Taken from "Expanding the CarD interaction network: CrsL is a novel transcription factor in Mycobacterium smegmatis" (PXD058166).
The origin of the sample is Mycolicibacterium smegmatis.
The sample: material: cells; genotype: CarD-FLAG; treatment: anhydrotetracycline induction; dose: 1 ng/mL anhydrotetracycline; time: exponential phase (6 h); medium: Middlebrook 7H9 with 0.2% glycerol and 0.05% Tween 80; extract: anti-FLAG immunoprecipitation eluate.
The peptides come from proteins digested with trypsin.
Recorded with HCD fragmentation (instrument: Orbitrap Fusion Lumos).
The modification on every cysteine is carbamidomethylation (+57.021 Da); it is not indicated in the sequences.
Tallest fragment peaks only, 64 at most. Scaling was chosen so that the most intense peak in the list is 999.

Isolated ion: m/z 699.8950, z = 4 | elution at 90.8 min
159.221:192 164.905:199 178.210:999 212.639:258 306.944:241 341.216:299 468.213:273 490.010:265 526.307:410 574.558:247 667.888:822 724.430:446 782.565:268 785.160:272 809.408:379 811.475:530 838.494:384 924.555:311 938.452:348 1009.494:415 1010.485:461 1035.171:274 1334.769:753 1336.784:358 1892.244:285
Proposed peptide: TDSHAALLEALGVALPAELLTIALTHR, probability 0.90
Mods: none; Calculated monoisotopic mass: 2795.5545 Da; Error: -1.3 ppm; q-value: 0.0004; Protein: Ribonuclease 3 (rnc, A0QV20); Taxon: Mycolicibacterium smegmatis; Observed mass: 2795.551 Da; Stretches of unproven order: T1-L8, L11-A14, P16-L19, T21-A23, L24-R27
Fragment ions: 341.22 (ALGV internal) | 526.31 (y4) | 667.89 (y12 2+) | 724.43 (y13 2+) | 809.41 (b8) | 811.48 (y7) | 924.56 (y8) | 938.45 (b9) | 1009.49 (b10) | 1334.77 (y12)